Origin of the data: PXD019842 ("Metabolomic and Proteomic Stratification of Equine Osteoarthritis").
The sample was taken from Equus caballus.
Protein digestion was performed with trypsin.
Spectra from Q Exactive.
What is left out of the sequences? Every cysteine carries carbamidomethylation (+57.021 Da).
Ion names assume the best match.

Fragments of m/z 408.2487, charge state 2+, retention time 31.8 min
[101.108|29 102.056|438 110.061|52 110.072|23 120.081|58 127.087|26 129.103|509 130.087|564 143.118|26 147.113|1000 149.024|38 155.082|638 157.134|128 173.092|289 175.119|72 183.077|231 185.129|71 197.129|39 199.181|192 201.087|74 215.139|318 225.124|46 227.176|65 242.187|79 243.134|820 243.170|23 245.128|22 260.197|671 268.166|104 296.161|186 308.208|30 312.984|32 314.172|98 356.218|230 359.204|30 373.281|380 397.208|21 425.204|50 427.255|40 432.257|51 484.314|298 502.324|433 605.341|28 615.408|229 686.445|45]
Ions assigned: 147.113 [y_1] | 243.134 [internal LE] | 260.197 [y_2] | 130.087 [y_1-NH3] | 129.103 [y_1-H2O] | 102.056 [a_1] | 502.324 [y_4] | 373.281 [y_3] | 215.139 [internal LE-CO] | 484.314 [y_4-H2O] | 173.092 [a_2] | 183.077 [b_2-H2O] | 356.218 [internal LEL] | 615.408 [y_5] | 199.181 [internal LL-CO] | 296.161 [b_3-H2O] | 157.134 [internal AL-CO] | 314.172 [b_3] | 242.187 [y_2-H2O] | 201.087 [b_2] | 185.129 [internal AL] | 227.176 [internal LL] | 425.204 [b_4-H2O] | 225.124 [internal LE-H2O] | 686.445 [y_6] | 427.255 [internal ALEL] | 308.208 [y_5++] | 101.108 [K immonium] | 243.170 [y_2-NH3]
Interpretation: EALELLK
Chance of being right: 98%
Error: +3.5 ppm | Share of listed intensity explained: 86% | Neutral mass: 814.483 Da